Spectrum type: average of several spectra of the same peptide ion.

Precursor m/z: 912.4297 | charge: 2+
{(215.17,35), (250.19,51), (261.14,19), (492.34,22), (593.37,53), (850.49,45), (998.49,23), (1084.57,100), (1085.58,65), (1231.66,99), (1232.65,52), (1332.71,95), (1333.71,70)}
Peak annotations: {"850.49": "y7", "1084.57": "y9 +SF", "1231.66": "y10 +F", "1332.71": "y11 +T", "215.17": "b2 +LT", "492.34": "b4 +NY", "593.37": "y5 or b5", "1085.58": "y9 isotope", "1232.65": "y10 isotope", "1333.71": "y11 isotope"}
Call: LTNYTFSFEQMLSDK - fairly high, 90%
Modified residues: none | Molecular formula: C82H122N18O27S | Calculated monoisotopic mass: 1822.8448 Da | Matched intensity: 87% | Backbone bonds with an ion: 5 of 14 | Residues whose order the peaks leave open: L1-T2, N3-Y4, S7-F8, E9-K15

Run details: This sample is of Zea mays origin. The fragments were produced by HCD. Low-resolution MS/MS; allow 0.5 m/z on fragment masses.